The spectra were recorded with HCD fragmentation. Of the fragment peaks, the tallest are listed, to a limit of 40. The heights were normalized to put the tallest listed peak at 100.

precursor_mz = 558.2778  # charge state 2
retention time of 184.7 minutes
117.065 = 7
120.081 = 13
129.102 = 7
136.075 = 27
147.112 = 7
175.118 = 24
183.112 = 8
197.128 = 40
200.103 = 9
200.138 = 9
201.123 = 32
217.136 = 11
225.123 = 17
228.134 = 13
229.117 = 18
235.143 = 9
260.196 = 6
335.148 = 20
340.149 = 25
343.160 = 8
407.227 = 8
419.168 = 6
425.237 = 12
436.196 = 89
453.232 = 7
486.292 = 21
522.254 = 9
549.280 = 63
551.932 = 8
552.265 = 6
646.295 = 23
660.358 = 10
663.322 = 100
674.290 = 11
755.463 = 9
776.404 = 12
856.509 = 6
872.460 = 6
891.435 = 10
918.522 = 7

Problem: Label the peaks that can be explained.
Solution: 175.118 (y1); 197.128 (a2); 200.138 (internal LN-CO); 201.123 (internal ID-CO); 225.123 (b2); 228.134 (internal LN); 229.117 (internal ID); 335.148 (y2); 340.149 (b3); 343.160 (internal DLN); 419.168 (y3-NH3); 425.237 (a4); 436.196 (y3); 453.232 (b4); 549.280 (y4); 646.295 (y5-NH3); 663.322 (y5); 776.404 (y6); 891.435 (y7)

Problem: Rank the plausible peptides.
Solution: [Gln->pyro-Glu]-QIDLNITC[Carbamidomethyl]R (0.99)